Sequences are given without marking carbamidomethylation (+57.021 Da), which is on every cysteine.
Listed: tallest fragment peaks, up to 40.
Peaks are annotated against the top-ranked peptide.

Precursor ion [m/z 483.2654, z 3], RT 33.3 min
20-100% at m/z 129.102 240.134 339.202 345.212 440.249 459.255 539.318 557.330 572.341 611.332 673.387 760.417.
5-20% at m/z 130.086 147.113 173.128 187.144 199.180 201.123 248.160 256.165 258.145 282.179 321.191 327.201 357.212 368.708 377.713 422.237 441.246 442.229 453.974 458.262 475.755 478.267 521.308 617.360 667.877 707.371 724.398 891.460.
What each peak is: 147.11: y1 +K; 248.16: y2 +T; 345.21: y3 +P; 459.26: y4 +N; 572.34: y5 +I; 673.39: y6 +T; 760.42: y7 +S; 891.46: y8 +M; 258.15: b2 +EK; 357.21: b3 +V; 458.26: b4 +T; 557.33: b5 +V; 129.10: y1-H2O; 130.09: y1-NH3; 327.20: y3-H2O; 441.25: y4-H2O; 442.23: y4-NH3; 240.13: b2-H2O; 339.20: b3-H2O; 440.25: b4-H2O; 539.32: b5-H2O; 724.40: parent^2; 173.13: int(VT-CO); 201.12: int(VT)
ID: EKVTVMSTINPTK (99%)
Chemical formula: C62H110N16O21S | Precursor error: -0.6 ppm | Source protein: Serine/threonine-protein kinase PRP4 homolog (PRP4K, Q13523) | Organism: Homo sapiens | Observed mass: 1446.774 Da

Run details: Sample from Homo sapiens. The proteins were cleaved with trypsin. Spectra were acquired by HCD fragmentation.